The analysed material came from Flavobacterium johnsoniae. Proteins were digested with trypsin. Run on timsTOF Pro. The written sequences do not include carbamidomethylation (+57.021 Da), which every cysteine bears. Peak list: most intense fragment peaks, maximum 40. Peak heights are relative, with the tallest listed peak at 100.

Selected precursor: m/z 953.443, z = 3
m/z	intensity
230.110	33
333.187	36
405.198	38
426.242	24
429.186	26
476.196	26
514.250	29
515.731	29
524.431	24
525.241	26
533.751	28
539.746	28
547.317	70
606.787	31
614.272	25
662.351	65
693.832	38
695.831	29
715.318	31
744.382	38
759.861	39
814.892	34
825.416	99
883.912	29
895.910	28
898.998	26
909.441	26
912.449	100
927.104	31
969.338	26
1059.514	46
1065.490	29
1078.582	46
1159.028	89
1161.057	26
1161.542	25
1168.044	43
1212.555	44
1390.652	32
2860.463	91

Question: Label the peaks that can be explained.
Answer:
333.187	y3
547.317	y5
662.351	y6
825.416	y7
912.449	y8
1059.514	y9
1390.652	y12
695.831	y12²⁺
759.861	y13²⁺
1168.044	y20²⁺
230.110	b2
1065.490	b9
1212.555	b10
814.892	y14-H2O²⁺
1159.028	y20-H2O²⁺

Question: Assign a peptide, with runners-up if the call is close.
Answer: QTFFPDDTIFQQTTEFSYDTLSAR (high, 99%)

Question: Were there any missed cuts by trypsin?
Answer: No missed sites.

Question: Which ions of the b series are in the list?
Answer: b2, b9 and b10.